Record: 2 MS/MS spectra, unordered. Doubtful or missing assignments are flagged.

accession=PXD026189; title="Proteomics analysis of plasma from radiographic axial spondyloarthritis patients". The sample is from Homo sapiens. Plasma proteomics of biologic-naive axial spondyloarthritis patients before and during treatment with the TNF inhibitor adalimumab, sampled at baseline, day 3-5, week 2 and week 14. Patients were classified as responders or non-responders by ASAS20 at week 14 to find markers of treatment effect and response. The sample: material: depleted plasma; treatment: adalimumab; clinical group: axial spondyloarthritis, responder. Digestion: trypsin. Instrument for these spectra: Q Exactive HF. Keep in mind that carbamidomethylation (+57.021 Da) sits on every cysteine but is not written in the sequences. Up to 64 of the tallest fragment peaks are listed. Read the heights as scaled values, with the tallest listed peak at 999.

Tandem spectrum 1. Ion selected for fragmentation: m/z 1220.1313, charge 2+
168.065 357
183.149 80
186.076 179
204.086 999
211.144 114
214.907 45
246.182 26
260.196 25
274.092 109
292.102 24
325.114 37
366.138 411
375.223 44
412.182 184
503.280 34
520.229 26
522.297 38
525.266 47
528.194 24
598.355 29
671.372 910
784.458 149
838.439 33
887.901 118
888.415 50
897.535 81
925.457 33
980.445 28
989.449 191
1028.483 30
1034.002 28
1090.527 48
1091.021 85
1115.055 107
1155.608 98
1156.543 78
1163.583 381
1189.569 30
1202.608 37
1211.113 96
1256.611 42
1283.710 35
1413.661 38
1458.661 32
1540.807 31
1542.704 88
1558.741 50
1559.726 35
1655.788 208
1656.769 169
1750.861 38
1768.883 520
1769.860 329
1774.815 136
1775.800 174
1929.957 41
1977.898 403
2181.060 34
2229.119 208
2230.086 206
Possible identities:
1. LPPTTTCQQ(deam)QKEELLPAQDIK: 70%
2. LPPTTTCQQQ(deam)KEELLPAQDIK: 15%
3. LPPTTTCQ(deam)QQKEELLPAQDIK: 10%
Measured neutral mass: 2438.248 Da
Interpreted peaks for the first candidate:
ion	m/z
y2	260.196
y3	375.223
y4	503.280
y6	671.372
y7	784.458
y8	897.535
y10	1155.608
y11	1283.710
y13	1540.807
y16	1929.957
y19	2229.119
y19^2+	1115.055
y20^2+	1163.583
b2	211.144
b9	1028.483
b10	1156.543
b12	1413.661
b13	1542.704
b14	1655.788
b15	1768.883
b19^2+	1090.527
b15-H2O	1750.861
a2	183.149
prec-H2O^2+	1211.113
PAQD internal	412.182
PAQDI internal	525.266
b19^2+ iso1	1091.021

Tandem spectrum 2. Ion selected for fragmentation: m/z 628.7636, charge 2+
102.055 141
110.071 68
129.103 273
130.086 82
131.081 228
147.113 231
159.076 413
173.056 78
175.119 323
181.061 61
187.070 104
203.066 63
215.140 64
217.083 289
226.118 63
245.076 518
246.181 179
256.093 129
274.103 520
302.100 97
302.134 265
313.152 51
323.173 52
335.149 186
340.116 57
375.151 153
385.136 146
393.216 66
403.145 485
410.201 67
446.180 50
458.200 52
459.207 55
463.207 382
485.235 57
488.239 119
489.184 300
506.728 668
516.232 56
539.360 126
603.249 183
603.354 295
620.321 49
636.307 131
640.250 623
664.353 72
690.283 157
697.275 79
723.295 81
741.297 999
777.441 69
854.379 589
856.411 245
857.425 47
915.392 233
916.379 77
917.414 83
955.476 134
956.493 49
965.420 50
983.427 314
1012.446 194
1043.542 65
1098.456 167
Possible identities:
1. SEGELENYCR: 65%
2. SEGLEENYCR: 10%
Measured neutral mass: 1255.513 Da
Interpreted peaks for the first candidate:
ion	m/z
y1	175.119
y2	335.149
y5	741.297
y6	854.379
y7	983.427
b2	217.083
b3	274.103
b4	403.145
b5	516.232
y7-H2O	965.420
b3-H2O	256.093
b4-H2O	385.136
a4	375.151
imm(E)	102.055